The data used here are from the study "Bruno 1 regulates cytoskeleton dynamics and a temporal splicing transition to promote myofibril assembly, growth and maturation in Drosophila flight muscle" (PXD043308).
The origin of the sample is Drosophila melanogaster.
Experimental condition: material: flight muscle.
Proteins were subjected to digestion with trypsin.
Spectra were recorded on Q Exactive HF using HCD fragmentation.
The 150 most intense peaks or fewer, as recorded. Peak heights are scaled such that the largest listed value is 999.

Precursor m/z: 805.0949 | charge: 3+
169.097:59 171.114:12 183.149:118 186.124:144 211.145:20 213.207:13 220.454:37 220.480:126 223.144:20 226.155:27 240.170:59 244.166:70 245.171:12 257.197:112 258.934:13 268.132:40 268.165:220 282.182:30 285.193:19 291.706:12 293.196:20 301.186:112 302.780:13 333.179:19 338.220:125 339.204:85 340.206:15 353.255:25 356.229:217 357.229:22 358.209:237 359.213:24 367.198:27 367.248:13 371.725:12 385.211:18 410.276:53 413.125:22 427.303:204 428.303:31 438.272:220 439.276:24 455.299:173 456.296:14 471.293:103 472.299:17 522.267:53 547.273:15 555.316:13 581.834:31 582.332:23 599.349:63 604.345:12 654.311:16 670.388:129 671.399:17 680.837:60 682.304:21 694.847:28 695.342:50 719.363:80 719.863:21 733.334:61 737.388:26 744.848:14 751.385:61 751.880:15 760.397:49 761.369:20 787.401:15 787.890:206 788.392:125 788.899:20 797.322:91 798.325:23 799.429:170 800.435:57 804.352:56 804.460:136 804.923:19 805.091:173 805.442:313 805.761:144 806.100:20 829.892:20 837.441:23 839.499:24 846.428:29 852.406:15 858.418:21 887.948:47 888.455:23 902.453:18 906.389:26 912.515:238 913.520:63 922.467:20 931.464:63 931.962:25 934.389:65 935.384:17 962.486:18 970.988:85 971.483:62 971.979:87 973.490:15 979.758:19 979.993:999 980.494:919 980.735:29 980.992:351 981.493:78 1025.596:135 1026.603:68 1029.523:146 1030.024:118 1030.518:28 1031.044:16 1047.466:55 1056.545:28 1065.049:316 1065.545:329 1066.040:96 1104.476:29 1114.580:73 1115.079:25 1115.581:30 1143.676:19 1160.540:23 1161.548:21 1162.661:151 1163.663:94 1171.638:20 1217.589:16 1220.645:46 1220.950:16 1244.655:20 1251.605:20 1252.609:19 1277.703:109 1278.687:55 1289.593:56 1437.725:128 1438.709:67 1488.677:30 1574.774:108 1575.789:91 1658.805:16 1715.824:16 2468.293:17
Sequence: K[+57.0215]VAVPSTVHC[+57.0215]DHLIEAQIGGPK (moderate) or [+57.0215]-KVAVPSTVHC[+57.0215]DHLIEAQIGGPK (very low)
The site of the modification is ambiguous.
Source protein: Aconitate hydratase, mitochondrial (mAcon1, Q9VIE8)
What each peak is under the best match: 171.11 -> internal-VA | 226.16 -> y2-18 | 244.17 -> y2 | 245.17 -> y2 M+1 | 257.20 -> a2 | 268.17 -> b2-17 | 285.19 -> b2 | 301.19 -> y3 | 338.22 -> b3-18 | 339.20 -> b3-17 | 340.21 -> b3-17 M+1 | 356.23 -> b3 | 357.23 -> b3 M+1 | 358.21 -> y4 | 359.21 -> y4 M+1 | 385.21 -> internal-VPST | 413.13 -> internal-HC[+57.0215]D | 427.30 -> a4 | 428.30 -> a4 M+1 | 438.27 -> b4-17 | 439.28 -> b4-17 M+1 | 455.30 -> b4 | 471.29 -> y5 | 472.30 -> y5 M+1 | 522.27 -> internal-PSTVH | 581.83 -> y11^2 | 582.33 -> y11^2 M+1 | 599.35 -> y6 | 670.39 -> y7 | 694.85 -> b12^2 | 719.36 -> y13^2 | 719.86 -> y13^2 M+1 | 751.39 -> b13^2 | 787.89 -> y14^2 | 788.39 -> y14^2 M+1 | 788.90 -> y14^2 M+2 | 799.43 -> y8 | 800.44 -> y8 M+1 | 805.09 -> p^3 | 839.50 -> b8 | 887.95 -> y16^2 | 888.46 -> y16^2 M+1 | 912.52 -> y9 | 913.52 -> y9 M+1 | 922.47 -> y17-18^2 | 931.46 -> y17^2 | 931.96 -> y17^2 M+1 | 970.99 -> y18-18^2 | 971.48 -> y18-18^2 M+1 | 971.98 -> y18-18^2 M+2 | 979.99 -> y18^2 | 980.49 -> y18^2 M+1 | 980.99 -> y18^2 M+2 | 981.49 -> y18^2 M+3 | 1025.60 -> y10 | 1026.60 -> y10 M+1 | 1029.52 -> y19^2 | 1030.02 -> y19^2 M+1 | 1030.52 -> y19^2 M+2 | 1056.55 -> y20-17^2 | 1065.05 -> y20^2 | 1065.55 -> y20^2 M+1 | 1066.04 -> y20^2 M+2 | 1114.58 -> y21^2 | 1115.08 -> y21^2 M+1 | 1115.58 -> y21^2 M+2 | 1162.66 -> y11 | 1163.66 -> y11 M+1 | 1251.61 -> b11 | 1252.61 -> b11 M+1 | 1437.73 -> y13 | 1574.77 -> y14 | 1575.79 -> y14 M+1